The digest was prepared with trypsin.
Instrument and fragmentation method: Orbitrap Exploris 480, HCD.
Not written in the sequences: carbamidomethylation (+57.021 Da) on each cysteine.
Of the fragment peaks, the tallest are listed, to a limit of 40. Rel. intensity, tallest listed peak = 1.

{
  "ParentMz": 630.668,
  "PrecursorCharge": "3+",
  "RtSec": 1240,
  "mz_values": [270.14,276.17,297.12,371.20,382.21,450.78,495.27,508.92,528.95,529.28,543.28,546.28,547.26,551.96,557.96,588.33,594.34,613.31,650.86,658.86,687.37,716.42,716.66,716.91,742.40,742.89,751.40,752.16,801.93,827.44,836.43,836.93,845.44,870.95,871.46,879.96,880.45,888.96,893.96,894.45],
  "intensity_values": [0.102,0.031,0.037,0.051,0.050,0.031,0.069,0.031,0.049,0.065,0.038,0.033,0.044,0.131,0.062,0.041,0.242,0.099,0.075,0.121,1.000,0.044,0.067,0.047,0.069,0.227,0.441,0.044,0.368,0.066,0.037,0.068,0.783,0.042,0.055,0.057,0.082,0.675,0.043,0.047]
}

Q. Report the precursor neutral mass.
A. The value is 1888.982 Da, the product of (m/z − 1.00728) and 3.

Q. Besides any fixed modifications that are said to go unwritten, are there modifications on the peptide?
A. No.

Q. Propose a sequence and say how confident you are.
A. LSSTQGEGTEIEITLRR 99%

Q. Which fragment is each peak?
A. 450.78 [y7^2+], 594.34 [y10^2+], 658.86 [y11^2+], 687.37 [y12^2+], 751.40 [y13^2+], 801.93 [y14^2+], 845.44 [y15^2+], 888.96 [y16^2+], 742.40 [y13-18^2+], 742.89 [y13-17^2+], 836.43 [y15-18^2+], 836.93 [y15-17^2+], 879.96 [y16-18^2+], 880.45 [y16-17^2+], 270.14 [b3-18], 371.20 [b4-18]

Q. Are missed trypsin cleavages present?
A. The missed-cleavage count is 1, with no cut after R16.

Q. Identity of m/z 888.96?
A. Identity of m/z 888.96: y16^2+ - the last 16 residues (SSTQGEGTEIEITLRR), charge 2+.

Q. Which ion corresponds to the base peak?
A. The peak at m/z 687.37 is the ion y12^2+, which here means the last 12 residues (GEGTEIEITLRR), charge 2+.

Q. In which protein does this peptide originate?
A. histidine kinase (asgA476, Q50853), residues 365 to 381 (other genes whose proteins hold it: 1).